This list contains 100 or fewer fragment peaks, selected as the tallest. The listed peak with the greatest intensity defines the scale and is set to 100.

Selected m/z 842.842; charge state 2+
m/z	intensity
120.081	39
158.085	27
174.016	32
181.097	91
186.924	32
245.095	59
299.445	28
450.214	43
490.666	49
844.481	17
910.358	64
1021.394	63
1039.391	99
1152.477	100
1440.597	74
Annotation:
y9	1152.477
y8	1039.391
b2-CH4SO	181.097
y12	1440.597
y7	910.358
y8-H2O	1021.394
b2	245.095
y3	450.214
imm. F	120.081
Candidate: M(+15.99)PSSNIEEEDSHFF (confidence 90%)
Mods: oxidation on M1
Formula: C72H101N17O28S
Monoisotopic mass: 1683.6723 Da
Cleavages seen: 5 of 13
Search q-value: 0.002
Protein's organism: Homo sapiens
Precursor neutral mass: 1683.669 Da
Order taken from the database: M1-P2, S3-N5, E8-S11, H12-F14

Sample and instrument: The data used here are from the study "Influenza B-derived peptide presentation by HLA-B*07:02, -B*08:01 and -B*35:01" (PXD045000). Species sampled: Homo sapiens. Sample conditions: strain: C1R.B*07:02; material: B-lymphoblastoid cells; genotype: transfected with HLA-B*07:02; treatment: uninfected; extract: HLA class I peptides immunopurified with W6/32 antibody; fraction: pool 2. Which protease was used? None; the peptides were measured undigested. Source instrument: Q Exactive.